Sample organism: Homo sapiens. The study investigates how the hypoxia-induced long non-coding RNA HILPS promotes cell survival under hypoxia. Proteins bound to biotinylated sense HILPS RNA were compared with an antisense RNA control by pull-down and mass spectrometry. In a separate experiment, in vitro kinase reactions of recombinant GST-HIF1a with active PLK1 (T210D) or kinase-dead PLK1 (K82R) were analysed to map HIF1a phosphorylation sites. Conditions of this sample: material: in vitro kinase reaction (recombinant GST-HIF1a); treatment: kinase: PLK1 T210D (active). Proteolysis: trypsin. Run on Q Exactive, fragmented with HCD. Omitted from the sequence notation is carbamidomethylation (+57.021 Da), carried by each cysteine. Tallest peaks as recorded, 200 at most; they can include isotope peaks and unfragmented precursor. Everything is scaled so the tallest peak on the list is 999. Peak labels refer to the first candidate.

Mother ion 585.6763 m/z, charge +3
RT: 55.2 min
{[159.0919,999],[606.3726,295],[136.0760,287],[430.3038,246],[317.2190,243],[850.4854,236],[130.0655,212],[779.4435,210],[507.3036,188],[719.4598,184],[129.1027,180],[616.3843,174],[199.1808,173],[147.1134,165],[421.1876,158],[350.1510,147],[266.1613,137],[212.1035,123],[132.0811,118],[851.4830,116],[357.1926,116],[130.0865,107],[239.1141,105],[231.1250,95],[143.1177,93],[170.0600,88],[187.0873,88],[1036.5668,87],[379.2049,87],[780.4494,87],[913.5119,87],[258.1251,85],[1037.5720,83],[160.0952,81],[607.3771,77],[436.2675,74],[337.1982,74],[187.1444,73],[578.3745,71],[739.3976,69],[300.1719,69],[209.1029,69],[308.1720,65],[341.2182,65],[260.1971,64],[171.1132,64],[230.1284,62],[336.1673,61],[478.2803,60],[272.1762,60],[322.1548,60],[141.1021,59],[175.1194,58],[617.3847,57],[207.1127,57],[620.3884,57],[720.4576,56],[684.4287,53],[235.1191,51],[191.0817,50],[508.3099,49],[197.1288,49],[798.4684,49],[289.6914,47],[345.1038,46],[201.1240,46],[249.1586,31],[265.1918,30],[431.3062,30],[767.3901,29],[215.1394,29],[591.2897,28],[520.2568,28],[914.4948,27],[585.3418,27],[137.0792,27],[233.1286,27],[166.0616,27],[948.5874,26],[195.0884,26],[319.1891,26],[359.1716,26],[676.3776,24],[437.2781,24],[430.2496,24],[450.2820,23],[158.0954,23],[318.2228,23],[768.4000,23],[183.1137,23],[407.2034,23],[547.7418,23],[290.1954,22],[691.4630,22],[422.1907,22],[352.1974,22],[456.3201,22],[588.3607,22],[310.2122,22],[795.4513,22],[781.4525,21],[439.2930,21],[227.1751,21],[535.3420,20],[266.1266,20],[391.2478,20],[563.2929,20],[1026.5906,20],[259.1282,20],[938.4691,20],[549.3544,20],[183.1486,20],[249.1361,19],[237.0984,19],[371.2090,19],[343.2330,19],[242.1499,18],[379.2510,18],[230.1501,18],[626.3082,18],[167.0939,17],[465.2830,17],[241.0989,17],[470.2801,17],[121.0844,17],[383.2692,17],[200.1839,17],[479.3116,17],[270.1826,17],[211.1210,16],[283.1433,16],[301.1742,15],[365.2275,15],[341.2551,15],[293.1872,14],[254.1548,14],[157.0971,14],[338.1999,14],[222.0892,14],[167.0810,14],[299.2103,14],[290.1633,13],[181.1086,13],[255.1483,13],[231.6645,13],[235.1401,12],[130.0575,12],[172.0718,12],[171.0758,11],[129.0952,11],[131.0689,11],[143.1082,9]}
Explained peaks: imm W (159.09); b6 (606.37); imm Y (136.08); y4 (430.30); y3 (317.22); y7 (850.49); y6 (779.44); b5 (507.30); b7 (719.46); y1-H2O (129.10); y5 (616.38); y1 (147.11); WAY internal (421.19); YW internal (350.15); b2 (266.16); y7 iso1 (851.48); WLG internal (357.19); y1-NH3 (130.09); AV-CO internal (143.12); y8 (1036.57); y6 iso1 (780.45); WA internal (258.13); y8 iso1 (1037.57); imm W iso1 (160.10); b6 iso1 (607.38); b4 (436.27); b3 (337.20); a6 (578.37); IW internal (300.17); HA internal (209.10); HAV internal (308.17); AVAV internal (341.22); y2 (260.20); AV internal (171.11); WA-CO internal (230.13); IW-CO internal (272.18); YW-CO internal (322.15); y5 iso1 (617.38); b7 iso1 (720.46); b5 iso1 (508.31); y4 iso1 (431.31); YWLG internal (520.26); imm Y iso1 (137.08); b3-H2O (319.19); y3 iso1 (318.22); a7 (691.46); WAY internal iso1 (422.19); b6-H2O (588.36); y6 iso2 (781.45); WA internal iso1 (259.13); b2-NH3 (249.14); IWA internal (371.21); AVA internal (242.15); AVIW internal (470.28); VAVI internal (383.27); a5 (479.31); VAV internal (270.18); IW internal iso1 (301.17); b5^2 (254.15); b3 iso1 (338.20); y3-H2O (299.21); HA-CO internal (181.11)
First choice: KHAVAVIWAYWLGLK
Match confidence: 0.99
Mods: none | Formula: C88H131N21O17 | Monoisotopic mass: 1754.0032 Da | Precursor error: +2.2 ppm | Matched intensity: 65% | Backbone bonds with an ion: 13 of 14 | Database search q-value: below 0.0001 | Protein: Unconventional myosin-Ib (MYO1B, O43795) | Position in protein: 838-852 | Species: Homo sapiens | Measured neutral mass: 1754.007 Da